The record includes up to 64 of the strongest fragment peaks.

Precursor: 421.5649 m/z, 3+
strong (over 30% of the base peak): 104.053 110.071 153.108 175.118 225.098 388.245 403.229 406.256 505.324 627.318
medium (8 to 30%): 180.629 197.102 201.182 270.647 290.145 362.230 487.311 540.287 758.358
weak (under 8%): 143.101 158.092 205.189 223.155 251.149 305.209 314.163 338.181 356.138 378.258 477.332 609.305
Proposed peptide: [iTRAQ8plex]-TVMSHLDR (prob. 99%)
Modifications: an iTRAQ 8-plex tag on the N-terminus
Molecular formula: C46[13C]7H91N16[15N]O16S
Theoretical neutral mass: 1261.6756 Da
Precursor error: -2.1 ppm
Share of listed intensity explained: 75%
Neutral mass: 1261.673 Da
Order not fixed by the main ion series: none
Marked peaks: imm. M (104.053), imm. H (110.071), y1-NH3+ (158.092), y1+ (175.118), internal-SH-CO (197.102), internal-HL-CO (223.155), internal-SH (225.098), internal-HL (251.149), y4++ (270.647), y2+ (290.145), intact tag (305.209), y5++ (314.163), internal-SHL (338.181), internal-MSH (356.138), y3+ (403.229), b1+ (406.256), a2+ (477.332), b2+ (505.324), y4+ (540.287), y5-H2O+ (609.305), y5+ (627.318), y6+ (758.358)

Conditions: Digestion was done with trypsin. For these measurements the instrument was Q Exactive.